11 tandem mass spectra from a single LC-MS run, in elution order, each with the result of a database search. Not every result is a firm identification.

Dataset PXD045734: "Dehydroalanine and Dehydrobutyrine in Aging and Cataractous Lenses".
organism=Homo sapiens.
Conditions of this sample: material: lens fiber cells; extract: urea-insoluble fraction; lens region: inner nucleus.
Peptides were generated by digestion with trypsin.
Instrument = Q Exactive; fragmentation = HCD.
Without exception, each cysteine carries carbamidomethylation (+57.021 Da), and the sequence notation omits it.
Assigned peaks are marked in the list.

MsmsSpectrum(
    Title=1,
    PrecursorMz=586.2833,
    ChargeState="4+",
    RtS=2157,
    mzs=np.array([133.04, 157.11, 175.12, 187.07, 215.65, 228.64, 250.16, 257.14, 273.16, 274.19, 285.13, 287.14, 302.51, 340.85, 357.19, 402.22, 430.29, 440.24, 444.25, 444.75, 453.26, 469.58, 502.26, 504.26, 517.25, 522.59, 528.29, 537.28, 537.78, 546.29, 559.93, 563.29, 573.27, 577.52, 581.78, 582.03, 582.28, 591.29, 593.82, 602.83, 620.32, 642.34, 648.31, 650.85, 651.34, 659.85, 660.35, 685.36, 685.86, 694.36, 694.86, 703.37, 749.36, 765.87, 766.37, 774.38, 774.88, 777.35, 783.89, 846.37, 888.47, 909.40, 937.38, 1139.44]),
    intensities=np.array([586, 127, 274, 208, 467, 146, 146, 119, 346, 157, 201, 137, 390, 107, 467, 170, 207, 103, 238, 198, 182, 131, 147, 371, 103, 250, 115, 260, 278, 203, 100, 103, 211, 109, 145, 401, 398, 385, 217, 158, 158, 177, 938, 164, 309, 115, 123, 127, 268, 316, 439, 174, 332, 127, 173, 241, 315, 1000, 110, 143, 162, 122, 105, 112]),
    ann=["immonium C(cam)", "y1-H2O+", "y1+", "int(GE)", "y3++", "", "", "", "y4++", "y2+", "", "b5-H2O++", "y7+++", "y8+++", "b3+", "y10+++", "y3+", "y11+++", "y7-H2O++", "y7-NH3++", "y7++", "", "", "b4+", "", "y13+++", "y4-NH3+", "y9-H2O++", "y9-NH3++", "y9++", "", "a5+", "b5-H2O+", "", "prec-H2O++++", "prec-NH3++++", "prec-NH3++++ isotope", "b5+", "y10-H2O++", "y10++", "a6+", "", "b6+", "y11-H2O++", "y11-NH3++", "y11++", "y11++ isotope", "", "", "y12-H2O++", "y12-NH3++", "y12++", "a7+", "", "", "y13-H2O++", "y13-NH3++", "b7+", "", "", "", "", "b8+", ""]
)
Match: RAEFSGECSNLADRGFDRVR (very high)
Modifications: only the fixed ones
Calculated mass: 2341.0982 Da
Intensity explained: 82%
Backbone bonds with an ion: 15 of 19
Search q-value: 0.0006

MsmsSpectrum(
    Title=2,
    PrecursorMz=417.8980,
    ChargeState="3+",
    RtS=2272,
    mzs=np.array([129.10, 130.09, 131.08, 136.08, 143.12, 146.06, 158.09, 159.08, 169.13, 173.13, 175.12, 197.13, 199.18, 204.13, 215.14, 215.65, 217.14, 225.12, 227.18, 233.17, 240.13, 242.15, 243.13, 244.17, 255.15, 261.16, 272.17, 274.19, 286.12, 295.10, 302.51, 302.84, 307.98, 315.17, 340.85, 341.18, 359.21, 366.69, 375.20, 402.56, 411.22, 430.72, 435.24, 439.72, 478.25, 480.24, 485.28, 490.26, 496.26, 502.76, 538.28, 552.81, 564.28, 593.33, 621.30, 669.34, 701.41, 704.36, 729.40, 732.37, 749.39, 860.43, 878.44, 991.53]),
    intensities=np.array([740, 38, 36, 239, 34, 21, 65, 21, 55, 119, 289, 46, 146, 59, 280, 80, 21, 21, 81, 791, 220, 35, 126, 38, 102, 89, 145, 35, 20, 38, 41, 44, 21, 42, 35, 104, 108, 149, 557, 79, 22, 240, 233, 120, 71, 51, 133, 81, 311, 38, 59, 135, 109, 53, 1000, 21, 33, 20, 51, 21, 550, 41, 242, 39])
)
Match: no reliable match

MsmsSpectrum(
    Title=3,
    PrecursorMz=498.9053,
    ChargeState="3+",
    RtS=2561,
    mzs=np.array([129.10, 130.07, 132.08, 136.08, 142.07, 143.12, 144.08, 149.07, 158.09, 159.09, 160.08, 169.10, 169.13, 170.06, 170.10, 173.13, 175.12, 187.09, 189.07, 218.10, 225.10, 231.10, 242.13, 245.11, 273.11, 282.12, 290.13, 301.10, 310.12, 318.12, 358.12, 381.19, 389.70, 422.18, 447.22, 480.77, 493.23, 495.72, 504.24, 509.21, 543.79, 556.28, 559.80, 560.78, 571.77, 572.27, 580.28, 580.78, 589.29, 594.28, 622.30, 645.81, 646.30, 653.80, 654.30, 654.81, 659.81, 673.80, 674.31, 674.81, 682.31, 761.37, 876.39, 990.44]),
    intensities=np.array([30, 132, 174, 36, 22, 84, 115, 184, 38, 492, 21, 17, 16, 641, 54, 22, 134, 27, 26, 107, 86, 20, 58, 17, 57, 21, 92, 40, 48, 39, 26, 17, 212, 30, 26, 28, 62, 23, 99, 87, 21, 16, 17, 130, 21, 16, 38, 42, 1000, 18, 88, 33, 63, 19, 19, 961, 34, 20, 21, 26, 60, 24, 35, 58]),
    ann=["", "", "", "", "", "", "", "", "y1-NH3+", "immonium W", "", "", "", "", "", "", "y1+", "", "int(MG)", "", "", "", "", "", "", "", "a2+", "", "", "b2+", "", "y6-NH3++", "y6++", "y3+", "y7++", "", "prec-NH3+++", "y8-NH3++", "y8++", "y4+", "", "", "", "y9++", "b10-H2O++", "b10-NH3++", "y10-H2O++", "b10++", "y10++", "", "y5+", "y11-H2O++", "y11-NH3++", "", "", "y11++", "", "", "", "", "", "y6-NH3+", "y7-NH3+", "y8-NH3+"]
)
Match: WMGLNDRLSSCR (very high)
Modifications: only the fixed ones
Calculated mass: 1493.6868 Da
Intensity explained: 62%
Backbone bonds with an ion: 11 of 11
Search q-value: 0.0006

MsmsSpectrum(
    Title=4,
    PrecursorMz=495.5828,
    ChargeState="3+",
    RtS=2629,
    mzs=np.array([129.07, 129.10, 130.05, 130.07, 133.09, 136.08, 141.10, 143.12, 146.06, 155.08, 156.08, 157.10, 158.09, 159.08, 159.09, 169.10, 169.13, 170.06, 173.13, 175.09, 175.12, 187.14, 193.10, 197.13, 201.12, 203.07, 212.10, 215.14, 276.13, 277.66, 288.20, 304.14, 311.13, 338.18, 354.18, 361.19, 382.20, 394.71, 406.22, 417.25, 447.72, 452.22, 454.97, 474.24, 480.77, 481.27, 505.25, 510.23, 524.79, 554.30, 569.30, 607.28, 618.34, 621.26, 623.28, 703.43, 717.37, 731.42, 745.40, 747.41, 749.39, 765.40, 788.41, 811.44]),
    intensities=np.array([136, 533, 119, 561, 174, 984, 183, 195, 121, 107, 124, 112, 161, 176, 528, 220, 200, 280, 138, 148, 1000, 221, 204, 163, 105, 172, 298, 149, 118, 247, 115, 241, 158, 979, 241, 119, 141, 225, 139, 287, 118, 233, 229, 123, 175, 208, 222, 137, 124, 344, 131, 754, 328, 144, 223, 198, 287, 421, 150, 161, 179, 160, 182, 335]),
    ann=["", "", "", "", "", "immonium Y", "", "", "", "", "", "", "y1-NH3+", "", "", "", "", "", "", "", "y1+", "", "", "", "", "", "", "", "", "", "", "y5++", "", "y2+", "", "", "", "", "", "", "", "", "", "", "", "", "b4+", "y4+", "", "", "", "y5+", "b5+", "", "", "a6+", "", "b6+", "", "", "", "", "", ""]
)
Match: GRQYLLM[Oxidation]PGDYR (very high)
Modifications: oxidation on M7
Calculated mass: 1483.7242 Da
Intensity explained: 34%
Backbone bonds with an ion: 7 of 11
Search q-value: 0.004

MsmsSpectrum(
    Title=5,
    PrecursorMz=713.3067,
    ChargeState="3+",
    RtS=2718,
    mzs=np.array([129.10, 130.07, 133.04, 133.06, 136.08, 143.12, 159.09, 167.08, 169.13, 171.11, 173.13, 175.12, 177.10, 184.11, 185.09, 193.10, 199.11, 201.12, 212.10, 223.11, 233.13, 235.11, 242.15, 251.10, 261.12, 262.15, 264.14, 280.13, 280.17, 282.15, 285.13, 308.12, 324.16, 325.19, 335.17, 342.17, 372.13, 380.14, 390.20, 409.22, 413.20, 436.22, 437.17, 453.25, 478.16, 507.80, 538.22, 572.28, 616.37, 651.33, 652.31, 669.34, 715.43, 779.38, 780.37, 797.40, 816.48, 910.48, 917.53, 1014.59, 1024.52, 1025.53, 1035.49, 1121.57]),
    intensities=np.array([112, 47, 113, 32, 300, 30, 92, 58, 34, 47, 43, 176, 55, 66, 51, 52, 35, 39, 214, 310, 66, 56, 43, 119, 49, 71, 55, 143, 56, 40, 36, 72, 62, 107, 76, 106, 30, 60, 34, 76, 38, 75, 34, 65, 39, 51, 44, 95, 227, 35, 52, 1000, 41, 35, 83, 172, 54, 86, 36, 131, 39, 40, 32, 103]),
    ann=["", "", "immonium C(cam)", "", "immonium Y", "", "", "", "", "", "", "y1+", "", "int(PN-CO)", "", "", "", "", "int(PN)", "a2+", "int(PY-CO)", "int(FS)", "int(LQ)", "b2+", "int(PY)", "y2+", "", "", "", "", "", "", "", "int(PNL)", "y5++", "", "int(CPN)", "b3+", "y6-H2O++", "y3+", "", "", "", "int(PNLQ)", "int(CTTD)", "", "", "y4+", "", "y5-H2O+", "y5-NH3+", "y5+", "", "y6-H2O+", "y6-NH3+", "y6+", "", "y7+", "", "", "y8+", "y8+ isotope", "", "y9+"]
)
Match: SYECTTDCPNLQPYFSR (very high)
Modifications: only the fixed ones
Calculated mass: 2136.8881 Da
Intensity explained: 65%
Backbone bonds with an ion: 11 of 16
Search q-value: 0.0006

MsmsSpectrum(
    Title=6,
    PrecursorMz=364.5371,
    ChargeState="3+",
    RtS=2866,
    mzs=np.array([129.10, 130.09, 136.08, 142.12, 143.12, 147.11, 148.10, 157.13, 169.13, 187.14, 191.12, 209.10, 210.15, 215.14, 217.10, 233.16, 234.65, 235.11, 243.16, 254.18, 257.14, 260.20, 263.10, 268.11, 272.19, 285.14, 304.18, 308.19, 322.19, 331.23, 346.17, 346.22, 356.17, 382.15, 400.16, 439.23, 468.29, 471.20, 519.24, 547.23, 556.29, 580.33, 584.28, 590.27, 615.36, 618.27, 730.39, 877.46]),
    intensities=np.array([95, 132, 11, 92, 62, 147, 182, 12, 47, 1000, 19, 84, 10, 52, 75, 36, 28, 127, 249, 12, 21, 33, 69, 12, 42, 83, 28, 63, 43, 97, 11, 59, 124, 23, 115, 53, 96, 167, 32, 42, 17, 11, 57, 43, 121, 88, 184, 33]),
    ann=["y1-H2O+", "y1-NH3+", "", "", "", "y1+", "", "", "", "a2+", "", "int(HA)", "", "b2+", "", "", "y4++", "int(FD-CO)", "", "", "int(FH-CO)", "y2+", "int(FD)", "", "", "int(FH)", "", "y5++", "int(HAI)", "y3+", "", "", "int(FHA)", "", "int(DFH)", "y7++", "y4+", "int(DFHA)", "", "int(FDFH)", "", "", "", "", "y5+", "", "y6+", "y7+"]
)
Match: TIFDFHAIK (very high)
Modifications: none
Calculated mass: 1090.5811 Da
Intensity explained: 71%
Backbone bonds with an ion: 7 of 8
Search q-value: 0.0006

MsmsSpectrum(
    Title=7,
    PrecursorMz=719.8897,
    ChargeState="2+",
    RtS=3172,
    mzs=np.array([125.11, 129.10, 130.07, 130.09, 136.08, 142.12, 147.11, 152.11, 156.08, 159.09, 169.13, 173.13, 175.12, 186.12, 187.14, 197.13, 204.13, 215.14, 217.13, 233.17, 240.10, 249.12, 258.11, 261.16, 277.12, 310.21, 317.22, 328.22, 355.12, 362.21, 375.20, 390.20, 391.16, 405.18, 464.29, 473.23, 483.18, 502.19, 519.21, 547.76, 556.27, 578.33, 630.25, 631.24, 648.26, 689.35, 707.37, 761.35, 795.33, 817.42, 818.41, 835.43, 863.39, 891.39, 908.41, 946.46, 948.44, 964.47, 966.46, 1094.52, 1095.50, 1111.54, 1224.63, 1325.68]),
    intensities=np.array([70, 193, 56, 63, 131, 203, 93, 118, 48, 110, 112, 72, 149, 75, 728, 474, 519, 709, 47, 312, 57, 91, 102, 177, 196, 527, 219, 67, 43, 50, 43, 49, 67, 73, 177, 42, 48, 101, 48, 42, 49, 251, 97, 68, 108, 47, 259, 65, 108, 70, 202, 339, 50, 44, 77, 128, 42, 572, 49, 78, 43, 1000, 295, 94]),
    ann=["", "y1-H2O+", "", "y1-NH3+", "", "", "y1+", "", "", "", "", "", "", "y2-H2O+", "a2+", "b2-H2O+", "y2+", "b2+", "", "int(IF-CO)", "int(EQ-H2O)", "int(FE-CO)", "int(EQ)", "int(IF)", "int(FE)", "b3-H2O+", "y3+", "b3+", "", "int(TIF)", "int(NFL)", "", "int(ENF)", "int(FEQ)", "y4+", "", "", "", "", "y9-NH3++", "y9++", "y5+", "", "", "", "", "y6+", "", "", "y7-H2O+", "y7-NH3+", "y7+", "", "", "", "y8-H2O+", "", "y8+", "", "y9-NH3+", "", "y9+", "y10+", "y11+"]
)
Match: LTIFEQENFLGK (very high)
Modifications: none
Calculated mass: 1437.7504 Da
Intensity explained: 79%
Backbone bonds with an ion: 11 of 11
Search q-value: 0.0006

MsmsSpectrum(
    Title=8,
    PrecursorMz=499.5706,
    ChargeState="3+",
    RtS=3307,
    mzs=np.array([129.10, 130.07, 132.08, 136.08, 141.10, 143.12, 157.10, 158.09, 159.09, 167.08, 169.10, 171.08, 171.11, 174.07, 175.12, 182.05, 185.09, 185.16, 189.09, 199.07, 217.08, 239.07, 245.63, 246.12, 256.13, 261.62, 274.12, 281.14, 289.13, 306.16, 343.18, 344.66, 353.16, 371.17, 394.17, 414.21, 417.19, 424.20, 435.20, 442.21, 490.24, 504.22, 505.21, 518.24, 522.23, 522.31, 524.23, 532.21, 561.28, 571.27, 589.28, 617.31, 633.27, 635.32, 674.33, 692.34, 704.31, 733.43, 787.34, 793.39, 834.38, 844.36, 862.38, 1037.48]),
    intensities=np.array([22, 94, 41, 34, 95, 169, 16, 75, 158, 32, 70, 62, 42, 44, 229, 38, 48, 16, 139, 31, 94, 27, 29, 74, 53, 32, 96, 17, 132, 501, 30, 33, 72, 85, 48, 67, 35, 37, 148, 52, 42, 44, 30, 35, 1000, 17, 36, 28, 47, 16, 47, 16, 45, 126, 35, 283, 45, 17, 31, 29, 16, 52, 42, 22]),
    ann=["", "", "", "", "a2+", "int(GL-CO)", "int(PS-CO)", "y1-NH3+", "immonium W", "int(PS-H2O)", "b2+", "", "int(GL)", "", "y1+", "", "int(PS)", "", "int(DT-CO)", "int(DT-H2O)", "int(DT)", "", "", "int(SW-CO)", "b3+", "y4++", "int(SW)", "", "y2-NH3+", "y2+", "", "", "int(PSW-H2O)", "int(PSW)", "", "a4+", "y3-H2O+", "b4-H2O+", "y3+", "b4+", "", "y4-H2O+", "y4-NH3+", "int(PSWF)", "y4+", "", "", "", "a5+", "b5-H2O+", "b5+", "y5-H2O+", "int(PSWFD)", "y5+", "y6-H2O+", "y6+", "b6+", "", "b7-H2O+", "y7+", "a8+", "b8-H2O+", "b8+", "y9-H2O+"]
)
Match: APSWFDTGLSEMR (very high)
Modifications: none
Calculated mass: 1495.6766 Da
Intensity explained: 87%
Backbone bonds with an ion: 11 of 12
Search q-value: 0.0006

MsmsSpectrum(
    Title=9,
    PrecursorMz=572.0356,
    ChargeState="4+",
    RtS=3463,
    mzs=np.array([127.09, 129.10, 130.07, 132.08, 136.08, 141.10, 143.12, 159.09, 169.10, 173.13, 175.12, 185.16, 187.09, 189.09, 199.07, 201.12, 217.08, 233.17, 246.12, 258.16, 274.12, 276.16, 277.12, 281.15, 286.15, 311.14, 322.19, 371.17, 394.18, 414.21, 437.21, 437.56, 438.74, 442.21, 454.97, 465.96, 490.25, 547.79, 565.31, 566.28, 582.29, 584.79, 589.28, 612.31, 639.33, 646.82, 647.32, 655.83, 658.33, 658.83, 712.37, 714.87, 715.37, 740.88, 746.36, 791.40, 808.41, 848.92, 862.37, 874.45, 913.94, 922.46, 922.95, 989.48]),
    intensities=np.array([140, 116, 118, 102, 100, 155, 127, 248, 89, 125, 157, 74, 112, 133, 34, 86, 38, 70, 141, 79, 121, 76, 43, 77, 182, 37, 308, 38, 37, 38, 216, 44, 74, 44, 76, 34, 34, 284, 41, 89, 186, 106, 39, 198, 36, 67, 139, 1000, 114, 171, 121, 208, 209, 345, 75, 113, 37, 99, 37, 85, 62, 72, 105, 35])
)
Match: no confident match

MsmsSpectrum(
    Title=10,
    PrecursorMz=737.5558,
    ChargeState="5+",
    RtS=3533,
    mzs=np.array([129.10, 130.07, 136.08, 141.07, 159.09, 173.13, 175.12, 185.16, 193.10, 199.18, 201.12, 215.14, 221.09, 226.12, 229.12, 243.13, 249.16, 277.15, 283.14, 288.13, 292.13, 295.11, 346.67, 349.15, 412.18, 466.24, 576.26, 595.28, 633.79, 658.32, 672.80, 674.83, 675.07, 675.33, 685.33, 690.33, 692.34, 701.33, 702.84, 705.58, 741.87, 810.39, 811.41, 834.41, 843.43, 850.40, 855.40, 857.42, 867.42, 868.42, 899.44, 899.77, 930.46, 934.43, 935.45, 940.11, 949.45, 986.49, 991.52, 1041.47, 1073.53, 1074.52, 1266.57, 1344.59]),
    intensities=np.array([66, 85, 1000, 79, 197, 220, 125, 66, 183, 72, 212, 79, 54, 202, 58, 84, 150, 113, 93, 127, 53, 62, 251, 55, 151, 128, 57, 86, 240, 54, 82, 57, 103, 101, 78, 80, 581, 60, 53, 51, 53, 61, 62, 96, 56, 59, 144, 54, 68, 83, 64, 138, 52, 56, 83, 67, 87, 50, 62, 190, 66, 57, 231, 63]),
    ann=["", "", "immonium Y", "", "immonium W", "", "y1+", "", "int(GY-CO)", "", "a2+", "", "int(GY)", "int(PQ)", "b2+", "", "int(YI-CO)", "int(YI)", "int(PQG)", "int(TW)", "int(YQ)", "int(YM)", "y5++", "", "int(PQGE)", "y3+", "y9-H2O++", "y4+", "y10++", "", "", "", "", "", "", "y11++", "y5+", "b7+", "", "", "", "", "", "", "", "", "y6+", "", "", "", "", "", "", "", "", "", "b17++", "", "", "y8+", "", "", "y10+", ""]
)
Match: VEGGTWAVYERPNFAGYMYILPQGEYPEYQR (high)
Modifications: none
Calculated mass: 3682.7191 Da
Intensity explained: 64%
Backbone bonds with an ion: 11 of 30
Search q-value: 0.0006

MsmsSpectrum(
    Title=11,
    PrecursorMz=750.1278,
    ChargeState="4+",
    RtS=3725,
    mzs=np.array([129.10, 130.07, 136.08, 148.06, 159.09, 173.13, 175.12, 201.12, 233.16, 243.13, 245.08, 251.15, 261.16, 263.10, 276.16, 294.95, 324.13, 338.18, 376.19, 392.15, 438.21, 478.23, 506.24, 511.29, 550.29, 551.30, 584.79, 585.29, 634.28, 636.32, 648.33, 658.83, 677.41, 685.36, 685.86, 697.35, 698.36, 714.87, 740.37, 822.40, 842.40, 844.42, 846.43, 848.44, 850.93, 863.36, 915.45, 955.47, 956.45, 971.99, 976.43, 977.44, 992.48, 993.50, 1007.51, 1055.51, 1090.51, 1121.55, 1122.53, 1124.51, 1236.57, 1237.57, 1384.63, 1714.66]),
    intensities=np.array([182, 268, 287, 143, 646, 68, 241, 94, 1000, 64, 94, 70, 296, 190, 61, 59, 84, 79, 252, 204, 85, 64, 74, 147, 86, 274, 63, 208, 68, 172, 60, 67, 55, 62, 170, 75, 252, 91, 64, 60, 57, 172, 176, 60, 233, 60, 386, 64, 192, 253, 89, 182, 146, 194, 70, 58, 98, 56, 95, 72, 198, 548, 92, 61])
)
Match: no reliable match